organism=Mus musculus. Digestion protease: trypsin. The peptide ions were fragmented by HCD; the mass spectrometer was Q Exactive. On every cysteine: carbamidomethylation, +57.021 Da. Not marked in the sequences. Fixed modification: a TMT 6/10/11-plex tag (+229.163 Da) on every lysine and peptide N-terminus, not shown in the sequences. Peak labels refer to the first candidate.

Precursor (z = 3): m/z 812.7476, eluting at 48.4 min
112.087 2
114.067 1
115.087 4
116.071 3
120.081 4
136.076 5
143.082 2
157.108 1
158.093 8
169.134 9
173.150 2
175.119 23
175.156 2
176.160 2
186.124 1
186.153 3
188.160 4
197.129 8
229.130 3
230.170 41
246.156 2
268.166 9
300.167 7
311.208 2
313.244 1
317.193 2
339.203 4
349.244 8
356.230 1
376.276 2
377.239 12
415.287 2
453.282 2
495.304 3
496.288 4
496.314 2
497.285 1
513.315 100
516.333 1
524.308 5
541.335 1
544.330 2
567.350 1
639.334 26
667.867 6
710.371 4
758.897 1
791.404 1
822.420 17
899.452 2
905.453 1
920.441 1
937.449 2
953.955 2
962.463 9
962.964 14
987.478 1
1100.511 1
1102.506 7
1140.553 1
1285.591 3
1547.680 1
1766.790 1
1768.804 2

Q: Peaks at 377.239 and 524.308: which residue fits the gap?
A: The gap comes to 147.069. The residue that fits is phenylalanine (F), residue mass 147.068.

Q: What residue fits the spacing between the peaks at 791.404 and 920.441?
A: Delta = 129.037; match: glutamate (E) (residue mass 129.043).

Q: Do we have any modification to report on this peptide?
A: No, there is none to report.

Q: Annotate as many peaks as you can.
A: 175.119 = y1, 246.156 = y2, 317.193 = y3, 513.315 = y5, 791.404 = y7, 920.441 = y8, 667.867 = y10^2, 899.452 = y14^2, 377.239 = b1, 524.308 = b2, 639.334 = b3, 710.371 = b4, 987.478 = b6, 1102.506 = b7, 758.897 = b9^2, 962.463 = b12^2, 157.108 = y1-H2O, 158.093 = y1-NH3, 229.130 = y2-NH3, 300.167 = y3-NH3, 496.288 = y5-NH3, 953.955 = b12-NH3^2, 349.244 = a1, 496.314 = a2, 115.087 = int AA-CO, 143.082 = int AA, 169.134 = int PV-CO, 197.129 = int PV, 268.166 = int PVA, 339.203 = int PVAA, 415.287 = int GK, 544.330 = int GKE, 112.087 = immonium R-NH3, 120.081 = immonium F, 136.076 = immonium Y, 230.170 = intact tag, 962.964 = b12^2+i

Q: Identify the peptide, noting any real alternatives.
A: FFDANYDGKEYDPVAAR
Estimated confidence: 99%

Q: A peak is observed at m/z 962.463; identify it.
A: mz=962.463; ion=b12^2; description=the first 12 residues (FFDANYDGKEYD), charge 2+

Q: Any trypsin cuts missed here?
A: Missed cleavages: 1; C-terminal to K9.